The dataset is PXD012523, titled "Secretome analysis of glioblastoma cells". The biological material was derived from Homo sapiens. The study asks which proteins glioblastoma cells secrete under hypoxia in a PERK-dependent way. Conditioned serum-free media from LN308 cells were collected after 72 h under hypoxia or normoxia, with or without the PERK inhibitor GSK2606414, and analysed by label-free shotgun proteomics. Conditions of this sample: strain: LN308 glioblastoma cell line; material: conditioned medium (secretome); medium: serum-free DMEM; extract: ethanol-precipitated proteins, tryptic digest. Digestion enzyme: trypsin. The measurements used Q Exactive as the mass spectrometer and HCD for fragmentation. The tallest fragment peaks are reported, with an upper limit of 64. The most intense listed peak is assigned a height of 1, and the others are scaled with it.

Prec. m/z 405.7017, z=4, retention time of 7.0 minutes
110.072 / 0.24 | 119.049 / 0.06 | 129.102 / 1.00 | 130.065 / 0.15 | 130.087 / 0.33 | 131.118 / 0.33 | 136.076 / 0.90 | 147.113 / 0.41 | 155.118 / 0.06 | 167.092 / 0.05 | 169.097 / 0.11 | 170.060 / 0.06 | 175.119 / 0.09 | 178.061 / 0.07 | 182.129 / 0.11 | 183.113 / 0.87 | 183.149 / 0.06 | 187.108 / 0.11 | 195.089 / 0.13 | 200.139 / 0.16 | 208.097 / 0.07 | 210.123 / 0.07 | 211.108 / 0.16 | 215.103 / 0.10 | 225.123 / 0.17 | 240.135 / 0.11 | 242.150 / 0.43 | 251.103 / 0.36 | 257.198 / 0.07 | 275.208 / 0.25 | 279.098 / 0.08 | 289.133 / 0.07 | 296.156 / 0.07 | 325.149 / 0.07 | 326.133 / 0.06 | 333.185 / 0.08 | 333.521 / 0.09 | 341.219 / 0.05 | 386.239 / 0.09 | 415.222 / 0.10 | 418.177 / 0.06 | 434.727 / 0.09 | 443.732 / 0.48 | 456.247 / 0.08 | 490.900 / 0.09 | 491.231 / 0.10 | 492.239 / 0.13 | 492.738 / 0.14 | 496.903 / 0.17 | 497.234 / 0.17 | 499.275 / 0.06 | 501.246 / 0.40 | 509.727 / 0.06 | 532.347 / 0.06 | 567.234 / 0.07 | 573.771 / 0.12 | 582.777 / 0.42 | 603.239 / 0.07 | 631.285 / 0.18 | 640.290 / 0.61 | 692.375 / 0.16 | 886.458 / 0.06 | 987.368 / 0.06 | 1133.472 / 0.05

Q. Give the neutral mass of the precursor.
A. 1618.778 Da, obtained as 4 × (m/z − 1.00728).

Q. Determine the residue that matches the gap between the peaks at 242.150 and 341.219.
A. That is a gap of 99.069, so it matches valine (V) (residue mass 99.068).

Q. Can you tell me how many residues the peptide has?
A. 13 residues.

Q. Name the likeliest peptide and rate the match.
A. IQVDYDGHC[Carbamidomethyl]KEKK
Assignment confidence: 0.99
Alternative assignments: none

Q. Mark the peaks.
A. 147.113 -> y1 | 275.208 -> y2 | 532.347 -> y4 | 692.375 -> y5 | 415.222 -> y6(2+) | 886.458 -> y7 | 443.732 -> y7(2+) | 296.156 -> y7(3+) | 501.246 -> y8(2+) | 582.777 -> y9(2+) | 640.290 -> y10(2+) | 242.150 -> b2 | 341.219 -> b3 | 456.247 -> b4 | 129.102 -> y1-H2O | 130.087 -> y1-NH3 | 257.198 -> y2-H2O | 386.239 -> y3-H2O | 434.727 -> y7-H2O(2+) | 492.239 -> y8-H2O(2+) | 573.771 -> y9-H2O(2+) | 631.285 -> y10-H2O(2+) | 225.123 -> b2-NH3 | 167.092 -> internal GH-CO | 187.108 -> internal VD-CO | 195.089 -> internal GH | 215.103 -> internal VD | 251.103 -> internal DY-CO | 279.098 -> internal DY | 289.133 -> internal C[Carbamidomethyl]K | 418.177 -> internal C[Carbamidomethyl]KE | 110.072 -> H immonium | 136.076 -> Y immonium | 492.738 -> y8-H2O(2+)+i

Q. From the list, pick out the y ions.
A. y1, y2, y4, y5, y6, y7, y8, y9 and y10.